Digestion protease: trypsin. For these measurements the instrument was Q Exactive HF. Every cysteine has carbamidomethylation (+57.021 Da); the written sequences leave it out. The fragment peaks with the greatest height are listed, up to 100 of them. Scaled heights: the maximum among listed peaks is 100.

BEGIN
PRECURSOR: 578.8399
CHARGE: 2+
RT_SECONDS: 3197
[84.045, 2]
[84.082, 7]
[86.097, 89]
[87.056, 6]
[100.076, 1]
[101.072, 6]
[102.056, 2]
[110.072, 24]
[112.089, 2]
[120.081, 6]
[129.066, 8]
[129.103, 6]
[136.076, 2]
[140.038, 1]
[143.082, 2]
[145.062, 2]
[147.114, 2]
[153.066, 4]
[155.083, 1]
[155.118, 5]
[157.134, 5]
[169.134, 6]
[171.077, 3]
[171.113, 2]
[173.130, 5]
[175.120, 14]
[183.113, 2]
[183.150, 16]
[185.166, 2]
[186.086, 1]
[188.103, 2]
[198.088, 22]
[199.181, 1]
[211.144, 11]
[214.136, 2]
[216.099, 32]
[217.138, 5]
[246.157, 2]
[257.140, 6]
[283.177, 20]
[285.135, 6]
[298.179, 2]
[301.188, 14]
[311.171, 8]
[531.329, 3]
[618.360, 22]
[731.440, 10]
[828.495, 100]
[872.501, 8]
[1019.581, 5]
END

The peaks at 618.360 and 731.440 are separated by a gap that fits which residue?
The interval measures 113.080 and matches leucine or isoleucine (L/I), residue mass 113.084.

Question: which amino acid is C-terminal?
Arginine, R.

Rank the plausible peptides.
AGSLPLSSVVAR
ID confidence: very high

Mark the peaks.
ion	m/z
y1	175.120
y2	246.157
y5	531.329
y6	618.360
y7	731.440
y8	828.495
b2	129.066
b3	216.099
b3-H2O	198.088
b4-H2O	311.171
a2	101.072
a3	188.103
internal GS	145.062
internal VA	171.113
internal LP-CO	183.150
internal LP	211.144
internal SLP	298.179
imm. L/I	86.097
imm. R-NH3	112.089

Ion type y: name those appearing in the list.
y1, y2, y5, y6, y7 and y8.